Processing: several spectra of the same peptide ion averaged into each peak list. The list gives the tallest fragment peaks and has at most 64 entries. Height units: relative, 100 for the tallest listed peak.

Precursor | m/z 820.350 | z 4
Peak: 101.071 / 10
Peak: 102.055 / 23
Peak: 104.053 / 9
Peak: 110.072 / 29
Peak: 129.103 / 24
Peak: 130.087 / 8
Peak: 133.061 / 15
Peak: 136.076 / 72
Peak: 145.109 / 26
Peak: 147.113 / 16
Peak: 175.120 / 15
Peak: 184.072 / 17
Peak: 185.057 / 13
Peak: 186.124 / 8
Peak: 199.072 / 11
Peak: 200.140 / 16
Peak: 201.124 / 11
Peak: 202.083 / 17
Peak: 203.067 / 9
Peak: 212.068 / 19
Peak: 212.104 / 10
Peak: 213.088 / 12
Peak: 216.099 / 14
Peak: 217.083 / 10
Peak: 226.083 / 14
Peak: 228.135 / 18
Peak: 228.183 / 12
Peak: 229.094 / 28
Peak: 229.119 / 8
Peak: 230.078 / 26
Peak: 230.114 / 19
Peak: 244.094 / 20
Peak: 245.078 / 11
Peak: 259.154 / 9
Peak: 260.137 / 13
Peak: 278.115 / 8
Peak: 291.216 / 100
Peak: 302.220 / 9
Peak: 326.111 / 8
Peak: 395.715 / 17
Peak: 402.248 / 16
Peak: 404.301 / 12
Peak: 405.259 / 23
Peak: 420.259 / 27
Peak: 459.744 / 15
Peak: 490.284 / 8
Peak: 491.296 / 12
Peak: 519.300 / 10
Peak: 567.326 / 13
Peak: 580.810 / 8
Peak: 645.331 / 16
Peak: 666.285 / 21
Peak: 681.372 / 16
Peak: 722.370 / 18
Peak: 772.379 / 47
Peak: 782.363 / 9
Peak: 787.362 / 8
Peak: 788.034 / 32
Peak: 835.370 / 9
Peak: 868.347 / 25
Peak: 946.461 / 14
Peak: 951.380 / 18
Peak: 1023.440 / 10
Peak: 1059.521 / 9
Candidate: [iTRAQ4plex]-DQYDSDTLNSEGSDDAYSSM[Oxidation]QQNFEK[iTRAQ4plex], probability 90%
Modified residues: an iTRAQ 4-plex tag on the N-terminus, oxidation on M20 and an iTRAQ 4-plex tag on K26 | Bonds covered: 7 of 25 | Residues the ladder does not order: Q2-D4, S5-D6, T7-Q22
Peak annotations:
- y1, 291.216
- imm. Y, 136.076
- y2, 420.259
- cleaved tag, 145.109
- b6, 868.347
- imm. E, 102.055
- b4, 666.285
- b7-18, 951.380
- y4, 681.372
- y2-18, 402.248
- b1, 260.137
- y3, 567.326
- imm. Q, 101.071
- imm. M, 104.053

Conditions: Sample: Plasmodium falciparum. Precursors were fragmented using HCD.